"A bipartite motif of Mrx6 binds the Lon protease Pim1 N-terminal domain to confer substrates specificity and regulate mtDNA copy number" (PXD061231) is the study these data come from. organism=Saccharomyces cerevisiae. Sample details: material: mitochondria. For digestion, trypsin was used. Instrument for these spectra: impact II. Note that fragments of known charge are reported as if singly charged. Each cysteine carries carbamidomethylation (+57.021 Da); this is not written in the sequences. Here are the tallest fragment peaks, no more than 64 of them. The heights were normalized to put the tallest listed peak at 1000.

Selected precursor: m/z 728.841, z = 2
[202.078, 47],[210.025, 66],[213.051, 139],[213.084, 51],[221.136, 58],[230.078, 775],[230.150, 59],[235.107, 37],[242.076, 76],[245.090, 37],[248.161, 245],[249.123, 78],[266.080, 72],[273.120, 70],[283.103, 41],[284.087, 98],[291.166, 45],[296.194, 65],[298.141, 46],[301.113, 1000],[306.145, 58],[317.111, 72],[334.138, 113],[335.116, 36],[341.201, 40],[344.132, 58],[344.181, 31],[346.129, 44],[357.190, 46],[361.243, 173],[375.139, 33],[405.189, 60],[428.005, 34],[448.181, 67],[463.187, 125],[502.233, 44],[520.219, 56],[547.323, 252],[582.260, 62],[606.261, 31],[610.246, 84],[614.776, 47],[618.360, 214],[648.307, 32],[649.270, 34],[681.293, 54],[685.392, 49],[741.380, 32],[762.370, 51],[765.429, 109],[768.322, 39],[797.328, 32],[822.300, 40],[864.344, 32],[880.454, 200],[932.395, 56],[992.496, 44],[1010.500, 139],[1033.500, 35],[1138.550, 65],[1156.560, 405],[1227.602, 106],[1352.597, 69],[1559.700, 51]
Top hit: NDAFEDFAWLTK
Probability correct: 99%
Mods: none
Chemical formula: C68H93N15O21
Calculated monoisotopic mass: 1455.6670 Da
Intensity explained: 65%
Protein's organism: Saccharomyces cerevisiae
Observed mass: 1455.667 Da
Residues the ladder does not order: N1-D2, T11-K12
Assigned peaks: y2 (248.16) | y3 (361.24) | y4 (547.32) | y5 (618.36) | y6 (765.43) | y7 (880.45) | y9 (1156.56) | y10 (1227.60) | b2 (230.08) | b3 (301.11) | b4 (448.18) | y2-H2O (230.15) | y9-H2O (1138.55) | b2-NH3 (213.05) | b3-H2O (283.10) | b3-NH3 (284.09) | b7-NH3 (822.30) | a3 (273.12) | internal DAF (334.14) | internal FAW (405.19) | internal DFAW (520.22)